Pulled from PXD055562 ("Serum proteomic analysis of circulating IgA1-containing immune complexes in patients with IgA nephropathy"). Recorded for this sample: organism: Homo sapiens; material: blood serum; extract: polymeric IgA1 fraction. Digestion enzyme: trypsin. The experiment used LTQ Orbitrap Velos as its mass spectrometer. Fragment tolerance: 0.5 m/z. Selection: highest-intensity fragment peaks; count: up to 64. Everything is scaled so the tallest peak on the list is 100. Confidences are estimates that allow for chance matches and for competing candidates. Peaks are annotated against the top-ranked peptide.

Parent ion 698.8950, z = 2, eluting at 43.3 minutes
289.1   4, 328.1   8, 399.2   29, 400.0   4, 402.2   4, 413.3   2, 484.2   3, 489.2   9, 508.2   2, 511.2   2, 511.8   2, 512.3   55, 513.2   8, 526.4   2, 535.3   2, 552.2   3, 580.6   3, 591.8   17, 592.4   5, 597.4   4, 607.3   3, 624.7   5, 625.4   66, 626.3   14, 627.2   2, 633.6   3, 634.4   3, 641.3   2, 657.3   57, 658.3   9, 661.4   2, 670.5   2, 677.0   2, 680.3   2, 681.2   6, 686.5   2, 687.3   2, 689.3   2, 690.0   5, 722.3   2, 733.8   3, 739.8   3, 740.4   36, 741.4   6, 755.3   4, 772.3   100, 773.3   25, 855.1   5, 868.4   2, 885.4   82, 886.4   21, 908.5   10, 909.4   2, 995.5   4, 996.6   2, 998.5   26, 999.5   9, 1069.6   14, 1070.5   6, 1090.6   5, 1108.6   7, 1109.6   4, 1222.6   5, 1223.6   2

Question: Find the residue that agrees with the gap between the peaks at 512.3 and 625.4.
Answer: The peaks are 113.1 apart, matching leucine or isoleucine (L/I) with residue mass 113.1.

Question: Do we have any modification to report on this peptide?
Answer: No, nothing to report.

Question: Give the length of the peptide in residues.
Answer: Peptide length = 13 residues.

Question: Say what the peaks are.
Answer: 289.1 y2 +NR, 402.2 y3 +L, 489.2 y4 +S, 657.3 y6 +PA, 772.3 y7 +D, 885.4 y8 +L, 998.5 y9 +I, 1069.6 y10 +A, 535.3 y10 2+, 591.8 y11 2+ +I, 328.1 b3 +DVI, 399.2 b4 +A, 512.3 b5 +I, 625.4 b6 +L, 740.4 b7 +D, 908.5 b9 +PA, 995.5 b10 +S, 1108.6 b11 +L, 1222.6 b12 +N, 755.3 y7-NH3, 868.4 y8-NH3, 607.3 b6-H2O, 1090.6 b11-H2O, 484.2 a5, 597.4 a6, 690.0 precursor-H2O 2+, 400.0 b4 M+1, 513.2 b5 M+1, 626.3 b6 M+1, 658.3 y6 M+1, 741.4 b7 M+1, 773.3 y7 M+1, 886.4 y8 M+1, 909.4 b9 M+1, 996.6 b10 M+1, 999.5 y9 M+1, 1070.5 y10 M+1, 1109.6 b11 M+1, 1223.6 b12 M+1

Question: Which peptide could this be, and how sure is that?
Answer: DVIAILDPASLNR
Est. probability: 99%

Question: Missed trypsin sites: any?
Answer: No.

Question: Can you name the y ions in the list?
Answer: y2, y3, y4, y6, y7, y8, y9, y10 and y11.

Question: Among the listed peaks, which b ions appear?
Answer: b3, b4, b5, b6, b7, b9, b10, b11 and b12.

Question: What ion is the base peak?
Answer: Ion: y7. m/z: 772.3. Corresponds to the last 7 residues (DPASLNR), charge 1+.